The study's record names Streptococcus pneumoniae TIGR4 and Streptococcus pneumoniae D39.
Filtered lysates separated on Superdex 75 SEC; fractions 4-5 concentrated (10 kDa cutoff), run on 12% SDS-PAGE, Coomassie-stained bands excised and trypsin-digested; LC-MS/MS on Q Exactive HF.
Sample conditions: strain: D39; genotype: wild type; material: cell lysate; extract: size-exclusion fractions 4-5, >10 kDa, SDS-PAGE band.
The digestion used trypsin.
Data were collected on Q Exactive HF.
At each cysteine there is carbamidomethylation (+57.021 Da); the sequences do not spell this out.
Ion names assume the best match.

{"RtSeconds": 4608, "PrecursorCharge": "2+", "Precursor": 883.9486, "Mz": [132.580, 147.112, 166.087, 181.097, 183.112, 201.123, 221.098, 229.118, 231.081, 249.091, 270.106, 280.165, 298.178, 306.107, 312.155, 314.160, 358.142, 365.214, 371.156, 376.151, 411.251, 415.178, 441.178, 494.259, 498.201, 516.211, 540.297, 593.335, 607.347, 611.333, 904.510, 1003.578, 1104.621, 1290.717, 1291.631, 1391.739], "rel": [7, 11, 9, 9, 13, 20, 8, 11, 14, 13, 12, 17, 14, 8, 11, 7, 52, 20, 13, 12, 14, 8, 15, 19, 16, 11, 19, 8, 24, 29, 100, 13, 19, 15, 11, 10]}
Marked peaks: 147.112 = y1 +K; 365.214 = y3 +AF; 494.259 = y4 +E; 607.347 = y5 +L; 904.510 = y8 +PTV; 1003.578 = y9 +V; 1104.621 = y10 +T; 1391.739 = y13 +TGE; 229.118 = b2 +EV; 376.151 = b3 +M[+15.9949]; 312.155 = b3-CH4SO; 358.142 = b3-H2O; 516.211 = b5-H2O; 201.123 = a2; 249.091 = internal M[+15.9949]T; 280.165 = internal TVP-H2O; 298.178 = internal TVP; 540.297 = internal PTVLE; 611.333 = internal PTVLEA
Candidates:
* EVM[+15.9949]TGETVPTVLEAFK, 0.99
PTMs: oxidation on M3
Precursor error: +1.0 ppm
Matched intensity: 69%
Backbone bonds with an ion: 9 of 15
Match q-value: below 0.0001
Protein match: Glutamate--tRNA ligase (gltX, Q04IA3)
Neutral mass: 1765.883 Da
Residues whose order the peaks leave open: E1-V2, T4-E6, P9-V11, A14-F15